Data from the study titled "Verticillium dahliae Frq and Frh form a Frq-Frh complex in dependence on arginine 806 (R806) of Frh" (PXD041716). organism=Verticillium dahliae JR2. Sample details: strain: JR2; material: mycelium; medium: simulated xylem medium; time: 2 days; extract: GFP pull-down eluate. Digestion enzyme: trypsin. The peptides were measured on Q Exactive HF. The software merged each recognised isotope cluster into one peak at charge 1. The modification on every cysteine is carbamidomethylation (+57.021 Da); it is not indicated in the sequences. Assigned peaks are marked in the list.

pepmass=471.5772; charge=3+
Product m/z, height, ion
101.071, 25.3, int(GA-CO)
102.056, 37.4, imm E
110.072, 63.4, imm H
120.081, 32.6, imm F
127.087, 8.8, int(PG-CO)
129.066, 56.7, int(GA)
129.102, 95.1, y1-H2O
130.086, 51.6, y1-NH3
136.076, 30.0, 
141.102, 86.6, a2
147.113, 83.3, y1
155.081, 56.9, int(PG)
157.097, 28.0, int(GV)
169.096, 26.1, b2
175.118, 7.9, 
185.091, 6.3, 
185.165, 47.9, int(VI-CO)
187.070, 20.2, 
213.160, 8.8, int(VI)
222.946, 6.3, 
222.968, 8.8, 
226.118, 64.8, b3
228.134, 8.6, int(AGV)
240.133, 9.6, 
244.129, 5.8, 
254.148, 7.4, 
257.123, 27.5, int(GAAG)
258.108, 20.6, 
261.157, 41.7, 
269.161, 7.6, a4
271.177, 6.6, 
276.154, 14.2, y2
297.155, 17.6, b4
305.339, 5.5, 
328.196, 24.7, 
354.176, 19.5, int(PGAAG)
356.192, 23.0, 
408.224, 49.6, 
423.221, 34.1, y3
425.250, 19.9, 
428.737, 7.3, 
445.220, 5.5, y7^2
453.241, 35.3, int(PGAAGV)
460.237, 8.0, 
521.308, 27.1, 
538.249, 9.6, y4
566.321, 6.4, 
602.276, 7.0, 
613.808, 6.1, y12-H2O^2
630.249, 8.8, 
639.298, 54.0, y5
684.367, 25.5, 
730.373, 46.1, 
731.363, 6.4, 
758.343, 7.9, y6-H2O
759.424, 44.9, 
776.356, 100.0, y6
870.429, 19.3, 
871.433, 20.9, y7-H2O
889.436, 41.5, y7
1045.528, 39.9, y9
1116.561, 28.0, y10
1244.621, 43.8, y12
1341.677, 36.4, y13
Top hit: APGAAGVIHTDFEK (almost certain)
Modifications: none
Calculated mass: 1411.7096 Da
Precursor mass error: +0.1 ppm
Explained intensity: 73%
Bonds covered: 12 of 13
Species: Verticillium dahliae
Stretches of unproven order: G6-V7